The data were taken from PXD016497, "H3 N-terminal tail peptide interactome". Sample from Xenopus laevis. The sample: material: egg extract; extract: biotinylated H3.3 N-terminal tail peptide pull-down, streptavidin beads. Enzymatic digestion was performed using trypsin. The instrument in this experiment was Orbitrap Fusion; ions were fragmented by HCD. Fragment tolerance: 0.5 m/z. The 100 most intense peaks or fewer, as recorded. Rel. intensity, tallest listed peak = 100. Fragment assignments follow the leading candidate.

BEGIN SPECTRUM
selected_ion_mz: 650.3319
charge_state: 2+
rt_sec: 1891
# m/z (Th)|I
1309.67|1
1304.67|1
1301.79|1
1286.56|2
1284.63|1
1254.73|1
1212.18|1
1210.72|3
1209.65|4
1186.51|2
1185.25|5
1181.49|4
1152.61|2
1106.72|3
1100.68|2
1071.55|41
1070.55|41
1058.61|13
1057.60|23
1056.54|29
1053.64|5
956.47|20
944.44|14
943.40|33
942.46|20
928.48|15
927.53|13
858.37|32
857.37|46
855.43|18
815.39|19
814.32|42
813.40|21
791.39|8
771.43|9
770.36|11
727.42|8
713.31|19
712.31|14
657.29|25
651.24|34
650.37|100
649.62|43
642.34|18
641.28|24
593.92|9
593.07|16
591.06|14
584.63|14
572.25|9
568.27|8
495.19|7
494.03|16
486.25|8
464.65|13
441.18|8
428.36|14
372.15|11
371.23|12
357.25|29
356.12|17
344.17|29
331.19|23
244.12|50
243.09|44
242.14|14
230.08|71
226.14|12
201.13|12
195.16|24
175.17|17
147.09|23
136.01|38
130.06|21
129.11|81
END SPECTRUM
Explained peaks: y1-H2O+ 129.11, immonium Y 136.01, y1+ 147.09, y2-H2O+ 226.14, b2+ 230.08, y2+ 244.12, y3+ 331.19, b3+ 344.17, precursor-H2O++ 641.28, y5+ 657.29, y6+ 770.36, y7+ 857.37, y7+ isotope 858.37, y8+ 956.47, y9-NH3+ 1053.64, b9+ 1056.54, b9+ isotope 1057.60, y9+ 1070.55, y10-NH3+ 1181.49
Sequence: TQNVSIYYSPK, 99%
Formula: C59H90N14O19
Theoretical neutral mass: 1298.6507 Da
Mass error: -1.1 ppm
Intensity explained: 40%
Cleavages seen: 8 of 10
Order not shown by the fragments: T1-Q2